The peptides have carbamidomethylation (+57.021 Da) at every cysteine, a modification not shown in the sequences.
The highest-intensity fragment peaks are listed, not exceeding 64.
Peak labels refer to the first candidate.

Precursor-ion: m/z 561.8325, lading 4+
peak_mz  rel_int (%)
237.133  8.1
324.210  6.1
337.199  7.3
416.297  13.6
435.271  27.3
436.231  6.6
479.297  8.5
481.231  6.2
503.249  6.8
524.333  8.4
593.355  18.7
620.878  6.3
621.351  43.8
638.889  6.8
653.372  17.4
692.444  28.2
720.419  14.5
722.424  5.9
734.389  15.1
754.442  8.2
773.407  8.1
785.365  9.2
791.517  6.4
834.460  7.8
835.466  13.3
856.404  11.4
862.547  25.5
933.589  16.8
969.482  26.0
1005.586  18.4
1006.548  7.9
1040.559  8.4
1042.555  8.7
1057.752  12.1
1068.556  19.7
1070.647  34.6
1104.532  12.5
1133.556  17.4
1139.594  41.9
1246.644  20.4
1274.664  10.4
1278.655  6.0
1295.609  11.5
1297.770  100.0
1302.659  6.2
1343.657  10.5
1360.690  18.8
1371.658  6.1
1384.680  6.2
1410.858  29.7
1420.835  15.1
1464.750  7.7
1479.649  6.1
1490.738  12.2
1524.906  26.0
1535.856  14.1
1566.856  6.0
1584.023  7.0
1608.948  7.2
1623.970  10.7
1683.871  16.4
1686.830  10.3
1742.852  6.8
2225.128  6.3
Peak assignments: y3 +LKR 416.297 | y5 +YL 692.444 | y6 +V 791.517 | y7 +A 862.547 | y8 +A 933.589 | y9 +H 1070.647 | y11++ +GL 620.878 | y12 +G 1297.770 | y13 +I 1410.858 | y14 +N 1524.906 | y15 +V 1623.970 | b2 +VH 237.133 | b4 +VV 435.271 | b5 +W 621.351 | b6 +V 720.419 | b7 +N 834.460 | y14-NH3++ 754.442 | b15-NH3 1535.856 | a5 593.355
Sequences that fit:
  VHVVWVNIGGLHAAVYLLKR, almost certain
Mods: none; Calculated monoisotopic mass: 2243.3055 Da; Precursor error: -2.1 ppm; Protein: tRNA (guanine(6)-N(2))-methyltransferase THUMP3 (Thumpd3, P97770)

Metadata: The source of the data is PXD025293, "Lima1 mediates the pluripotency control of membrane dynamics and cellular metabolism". Sample species: Mus musculus. The sample: treatment: proximity-dependent biotinylation of Lima1 interactors; extract: anti-biotin antibody enrichment of biotinylated peptides. Enzymatic digestion was performed using trypsin. What were the spectra measured on? timsTOF Pro. Multiply charged fragments may be listed at their singly charged m/z, since the data were charge-deconvoluted.